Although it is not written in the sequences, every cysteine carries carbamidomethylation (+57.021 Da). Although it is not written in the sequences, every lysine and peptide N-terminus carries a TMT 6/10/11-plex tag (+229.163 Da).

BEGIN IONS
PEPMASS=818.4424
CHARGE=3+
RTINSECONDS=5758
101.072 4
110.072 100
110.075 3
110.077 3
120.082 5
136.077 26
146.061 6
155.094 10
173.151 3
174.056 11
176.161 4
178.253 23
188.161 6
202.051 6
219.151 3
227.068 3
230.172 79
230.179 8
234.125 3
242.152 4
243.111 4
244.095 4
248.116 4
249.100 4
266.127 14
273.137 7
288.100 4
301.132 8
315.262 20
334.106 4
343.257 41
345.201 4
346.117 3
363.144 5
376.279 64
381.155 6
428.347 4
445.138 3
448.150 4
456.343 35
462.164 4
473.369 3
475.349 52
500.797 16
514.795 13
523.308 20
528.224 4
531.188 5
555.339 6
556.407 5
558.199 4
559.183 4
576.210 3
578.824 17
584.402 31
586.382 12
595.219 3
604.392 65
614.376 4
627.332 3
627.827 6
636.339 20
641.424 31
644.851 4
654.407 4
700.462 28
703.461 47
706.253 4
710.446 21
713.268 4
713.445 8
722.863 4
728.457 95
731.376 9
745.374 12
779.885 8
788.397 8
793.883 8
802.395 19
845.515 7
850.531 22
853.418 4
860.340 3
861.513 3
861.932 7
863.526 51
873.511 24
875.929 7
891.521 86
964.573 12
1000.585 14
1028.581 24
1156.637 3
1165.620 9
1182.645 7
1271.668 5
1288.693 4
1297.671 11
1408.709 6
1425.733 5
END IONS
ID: ILQGSYHQDW(diox)NFVEVK (90%)
PTMs: dioxidation on W10 | Formula: C107[13C]8H171N25[15N]2O32 | Calculated monoisotopic mass: 2452.2793 Da | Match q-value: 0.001 | Organism: Desulfitobacterium hafniense | Observed mass: 2452.305 Da | Stretches of unproven order: none
Peak annotations:
ion	m/z
immonium Q	101.07
immonium H	110.07
immonium F	120.08
immonium Y	136.08
intact tag	230.17
internal LQ	242.15
internal QD	244.10
internal HQ	266.13
internal YH-CO	273.14
internal YH	301.13
a1	315.26
internal DW(diox)	334.11
b1	343.26
y1	376.28
internal HQD	381.16
a2	428.35
internal DW(diox)N	448.15
b2	456.34
internal QDW(diox)	462.16
y2	475.35
b7²⁺	514.80
a3	556.41
internal QDW(diox)N	576.21
b8²⁺	578.82
b3	584.40
y3-H2O	586.38
internal DW(diox)NF	595.22
y3	604.39
b9-H2O²⁺	627.33
b9-NH3²⁺	627.83
b9²⁺	636.34
b4	641.42
a5	700.46
y4	703.46
b5-H2O	710.45
b5	728.46
b10²⁺	745.37
b11-NH3²⁺	793.88
b11²⁺	802.40
y5	850.53
a6	863.53
b6-H2O	873.51
b12²⁺	875.93
b6	891.52
y6	964.57
a7	1000.59
b7	1028.58
b8	1156.64
y7-NH3	1165.62
y7	1182.65
b9	1271.67
y8	1297.67
y9-NH3	1408.71
y9	1425.73

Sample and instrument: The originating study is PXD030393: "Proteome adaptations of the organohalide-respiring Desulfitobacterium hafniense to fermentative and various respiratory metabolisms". The specimen is from Desulfitobacterium hafniense DCB-2. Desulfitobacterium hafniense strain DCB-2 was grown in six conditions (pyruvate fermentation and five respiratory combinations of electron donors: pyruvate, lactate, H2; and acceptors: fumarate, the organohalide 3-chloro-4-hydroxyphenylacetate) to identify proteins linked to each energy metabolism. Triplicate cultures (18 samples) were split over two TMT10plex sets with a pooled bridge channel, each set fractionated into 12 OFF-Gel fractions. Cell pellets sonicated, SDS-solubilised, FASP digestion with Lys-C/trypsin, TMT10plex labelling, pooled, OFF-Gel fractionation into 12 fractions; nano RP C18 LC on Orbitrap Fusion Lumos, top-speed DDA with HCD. Sample details: strain: DCB-2; material: cells; extract: OFF-Gel peptide fraction; fraction: 05. The digest was prepared with trypsin. Instrument and fragmentation method: Orbitrap Fusion Lumos, HCD.